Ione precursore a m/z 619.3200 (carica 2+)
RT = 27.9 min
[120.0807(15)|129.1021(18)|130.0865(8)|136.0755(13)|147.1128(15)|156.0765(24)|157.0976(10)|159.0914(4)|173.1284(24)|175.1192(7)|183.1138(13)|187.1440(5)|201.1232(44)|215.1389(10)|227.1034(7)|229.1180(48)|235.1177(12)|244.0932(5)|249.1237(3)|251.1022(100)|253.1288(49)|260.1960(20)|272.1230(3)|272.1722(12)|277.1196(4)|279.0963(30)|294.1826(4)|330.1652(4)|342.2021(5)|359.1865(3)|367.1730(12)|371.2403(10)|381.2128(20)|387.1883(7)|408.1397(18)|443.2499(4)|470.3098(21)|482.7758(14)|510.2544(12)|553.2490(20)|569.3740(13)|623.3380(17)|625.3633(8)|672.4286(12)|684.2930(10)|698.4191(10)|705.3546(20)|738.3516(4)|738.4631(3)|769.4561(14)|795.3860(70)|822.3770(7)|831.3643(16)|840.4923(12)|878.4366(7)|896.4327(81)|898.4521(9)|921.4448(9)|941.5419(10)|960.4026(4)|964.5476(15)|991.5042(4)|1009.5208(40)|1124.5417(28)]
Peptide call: LDLTGDLESFK - 0.99
Modifications: none
Molecular formula: C55H88N12O20
Backbone bonds with an ion: 9 of 10
Protein match: Rho GDP-dissociation inhibitor 1 (ARHGDIA, P52565)
Species: Homo sapiens
Observed mass: 1236.625 Da
Order taken from the database: G5-D6
Interpreted peaks:
ion	m/z
immonium F	120.08
y1-H2O	129.10
y1-NH3	130.09
y1	147.11
a2	201.12
b2	229.12
y2	294.18
internal DLT	330.17
b3	342.20
y3	381.21
internal DLTG	387.19
b4	443.25
y4	510.25
y5	623.34
y7	795.39
y8	896.43
y9-H2O	991.50
y9	1009.52
y10	1124.54

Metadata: The sample was obtained from Homo sapiens. Fragmented by HCD.